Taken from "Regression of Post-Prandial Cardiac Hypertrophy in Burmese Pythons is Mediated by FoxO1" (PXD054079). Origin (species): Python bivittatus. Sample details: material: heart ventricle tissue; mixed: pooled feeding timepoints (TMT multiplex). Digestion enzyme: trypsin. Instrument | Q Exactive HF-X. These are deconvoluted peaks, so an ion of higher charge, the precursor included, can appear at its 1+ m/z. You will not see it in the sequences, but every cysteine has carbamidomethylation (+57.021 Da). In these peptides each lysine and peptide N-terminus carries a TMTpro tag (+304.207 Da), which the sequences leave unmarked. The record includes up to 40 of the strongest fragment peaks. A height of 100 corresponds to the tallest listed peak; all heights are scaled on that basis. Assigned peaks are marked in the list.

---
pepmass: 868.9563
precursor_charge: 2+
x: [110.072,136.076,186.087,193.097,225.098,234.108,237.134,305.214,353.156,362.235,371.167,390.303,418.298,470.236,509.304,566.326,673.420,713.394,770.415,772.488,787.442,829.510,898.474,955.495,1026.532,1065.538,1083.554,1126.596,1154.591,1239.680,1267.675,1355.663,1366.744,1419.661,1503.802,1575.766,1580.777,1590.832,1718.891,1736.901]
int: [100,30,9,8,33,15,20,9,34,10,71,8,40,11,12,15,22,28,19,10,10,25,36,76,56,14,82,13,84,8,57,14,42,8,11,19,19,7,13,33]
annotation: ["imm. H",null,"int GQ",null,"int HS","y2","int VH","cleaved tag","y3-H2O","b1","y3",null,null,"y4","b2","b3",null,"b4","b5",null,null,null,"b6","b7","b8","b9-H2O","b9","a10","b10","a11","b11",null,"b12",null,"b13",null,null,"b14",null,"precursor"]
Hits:
  GFGFGQGAGALVHSQ - near certain, 99%
Elemental formula: C72[13C]7H118N20[15N]2O22
Calculated mass: 1735.8967 Da
Error: +0.8 ppm
Matched intensity: 80%
Bond coverage: 14 of 14
Organism: Python bivittatus
Precursor neutral mass: 1735.898 Da